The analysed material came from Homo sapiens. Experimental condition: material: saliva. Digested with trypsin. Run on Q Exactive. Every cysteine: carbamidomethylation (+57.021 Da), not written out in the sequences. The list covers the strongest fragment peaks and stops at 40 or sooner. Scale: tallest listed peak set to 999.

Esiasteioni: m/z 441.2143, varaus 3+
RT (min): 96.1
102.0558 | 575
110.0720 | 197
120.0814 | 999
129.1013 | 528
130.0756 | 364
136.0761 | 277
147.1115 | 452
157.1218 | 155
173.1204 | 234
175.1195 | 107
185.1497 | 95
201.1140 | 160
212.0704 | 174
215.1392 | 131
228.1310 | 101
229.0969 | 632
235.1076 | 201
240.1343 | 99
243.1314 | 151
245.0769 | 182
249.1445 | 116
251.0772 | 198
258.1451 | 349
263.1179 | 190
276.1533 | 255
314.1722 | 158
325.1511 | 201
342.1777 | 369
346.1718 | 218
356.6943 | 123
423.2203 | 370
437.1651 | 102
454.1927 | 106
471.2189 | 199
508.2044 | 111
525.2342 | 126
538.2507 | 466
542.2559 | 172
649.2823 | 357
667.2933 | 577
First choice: NNLEALEDFEK
Probability correct: 99%
PTMs: none; Precursor mass error: +1.0 ppm; Cleavages seen: 9 of 10
Marked peaks: Imm-E (102.0558), Imm-F (120.0814), y1-H2O (129.1013), y1 (147.1115), b2-NH3 (212.0704), int(LE-CO) (215.1392), b2 (229.0969), int(LE) (243.1314), int(ED) (245.0769), y2-H2O (258.1451), y2 (276.1533), int(LEA) (314.1722), b3-NH3 (325.1511), b3 (342.1777), y3 (423.2203), b4-NH3 (454.1927), b4 (471.2189), b5-NH3 (525.2342), y4 (538.2507), b5 (542.2559), y5-H2O (649.2823), y5 (667.2933)